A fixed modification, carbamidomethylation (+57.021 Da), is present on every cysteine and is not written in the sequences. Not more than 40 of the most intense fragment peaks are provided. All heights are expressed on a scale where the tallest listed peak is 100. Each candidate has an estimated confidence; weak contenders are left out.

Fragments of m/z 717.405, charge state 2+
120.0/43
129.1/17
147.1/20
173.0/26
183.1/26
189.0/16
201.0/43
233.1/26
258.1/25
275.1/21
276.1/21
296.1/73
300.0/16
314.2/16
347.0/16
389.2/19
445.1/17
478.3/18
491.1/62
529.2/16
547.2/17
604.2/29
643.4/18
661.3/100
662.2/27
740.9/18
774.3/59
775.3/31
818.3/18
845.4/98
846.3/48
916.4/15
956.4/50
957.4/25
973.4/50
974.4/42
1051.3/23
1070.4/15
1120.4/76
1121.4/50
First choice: ISLFQAIGLSEQK [99%]
Chemical formula: C65H108N16O20 | Monoisotopic mass: 1432.7926 Da | Share of listed intensity explained: 77% | Source protein: glutamine--tRNA ligase (A0A913YMV0) | Protein positions: 32-44 | Residues the ladder does not order: I1-S2, S10-E11
Identified fragments: 147.1 (y1); 275.1 (y2); 491.1 (y4); 604.2 (y5); 661.3 (y6); 774.3 (y7); 845.4 (y8); 973.4 (y9); 1120.4 (y10); 201.0 (b2); 314.2 (b3); 129.1 (y1-H2O); 258.1 (y2-NH3); 956.4 (y9-NH3); 478.3 (y9-H2O(2+)); 183.1 (b2-H2O); 296.1 (b3-H2O); 173.0 (a2); 120.0 (Imm-F); 662.2 (y6 M+1); 775.3 (y7 M+1); 846.3 (y8 M+1); 957.4 (y9-NH3 M+1); 1121.4 (y10 M+1)

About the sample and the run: Origin (species): Exaiptasia diaphana. Experimental condition: material: host tissue fraction (symbionts removed). The peptides result from digestion with trypsin. Fragment spectra were generated by HCD and measured on Orbitrap Fusion Lumos. Expect fragment mass errors of up to 0.5 m/z.